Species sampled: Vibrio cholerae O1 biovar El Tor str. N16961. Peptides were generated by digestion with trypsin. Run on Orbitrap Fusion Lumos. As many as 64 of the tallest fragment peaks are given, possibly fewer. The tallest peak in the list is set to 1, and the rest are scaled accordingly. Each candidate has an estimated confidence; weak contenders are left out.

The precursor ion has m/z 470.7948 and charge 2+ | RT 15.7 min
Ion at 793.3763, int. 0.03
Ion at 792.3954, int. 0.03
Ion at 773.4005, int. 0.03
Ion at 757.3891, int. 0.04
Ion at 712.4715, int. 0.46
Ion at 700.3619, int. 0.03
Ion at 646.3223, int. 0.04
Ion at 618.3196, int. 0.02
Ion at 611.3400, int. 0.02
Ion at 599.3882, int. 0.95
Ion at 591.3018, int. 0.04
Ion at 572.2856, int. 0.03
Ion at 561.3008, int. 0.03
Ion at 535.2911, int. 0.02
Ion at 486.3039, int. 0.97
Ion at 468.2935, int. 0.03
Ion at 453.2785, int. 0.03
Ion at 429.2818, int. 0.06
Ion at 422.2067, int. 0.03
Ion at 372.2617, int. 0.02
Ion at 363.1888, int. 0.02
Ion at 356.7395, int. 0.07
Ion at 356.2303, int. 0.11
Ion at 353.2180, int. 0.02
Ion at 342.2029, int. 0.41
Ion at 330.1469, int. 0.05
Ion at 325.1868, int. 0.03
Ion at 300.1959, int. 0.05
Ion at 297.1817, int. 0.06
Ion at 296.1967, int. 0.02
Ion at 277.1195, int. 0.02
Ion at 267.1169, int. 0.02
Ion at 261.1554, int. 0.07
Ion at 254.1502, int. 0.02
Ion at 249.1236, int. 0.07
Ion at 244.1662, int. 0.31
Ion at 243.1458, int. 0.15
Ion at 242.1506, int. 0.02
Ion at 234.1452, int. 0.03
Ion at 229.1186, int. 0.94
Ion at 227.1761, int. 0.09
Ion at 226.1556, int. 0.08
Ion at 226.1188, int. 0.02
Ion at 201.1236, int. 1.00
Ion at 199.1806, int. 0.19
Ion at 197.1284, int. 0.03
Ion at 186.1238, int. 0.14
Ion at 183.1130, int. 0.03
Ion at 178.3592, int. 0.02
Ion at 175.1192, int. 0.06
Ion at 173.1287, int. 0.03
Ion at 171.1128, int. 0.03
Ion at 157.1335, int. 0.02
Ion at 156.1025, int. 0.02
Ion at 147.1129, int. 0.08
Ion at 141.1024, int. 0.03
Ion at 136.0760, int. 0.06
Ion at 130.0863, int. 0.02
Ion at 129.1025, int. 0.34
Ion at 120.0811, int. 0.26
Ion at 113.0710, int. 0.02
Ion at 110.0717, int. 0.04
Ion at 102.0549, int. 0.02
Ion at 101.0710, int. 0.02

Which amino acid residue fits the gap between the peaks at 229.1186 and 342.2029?
The spacing comes out at 113.0843. That corresponds to leucine or isoleucine (L/I), residue mass 113.0841.

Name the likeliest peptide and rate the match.
DLLLGGKPK (confident, 99%)

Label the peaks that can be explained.
m/z 201.1236: a2
m/z 486.3039: y5
m/z 599.3882: y6
m/z 229.1186: b2
m/z 712.4715: y7
m/z 342.2029: b3
m/z 129.1025: y1-H2O
m/z 244.1662: y2
m/z 199.1806: int(LL-CO)
m/z 243.1458: int(GGK)
m/z 186.1238: int(GK)
m/z 356.2303: int(LGGK)
m/z 227.1761: int(LL)
m/z 226.1556: y2-H2O
m/z 147.1129: y1
m/z 356.7395: y7++
m/z 429.2818: y4
m/z 300.1959: y6++
m/z 171.1128: int(LG)
m/z 130.0863: y1-NH3
m/z 372.2617: y3

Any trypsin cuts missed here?
Missed cleavages: none.

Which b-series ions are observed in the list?
b2 and b3.

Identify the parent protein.
Poly(A) polymerase I (pcnB, Q9KUC8), residues 61 to 69.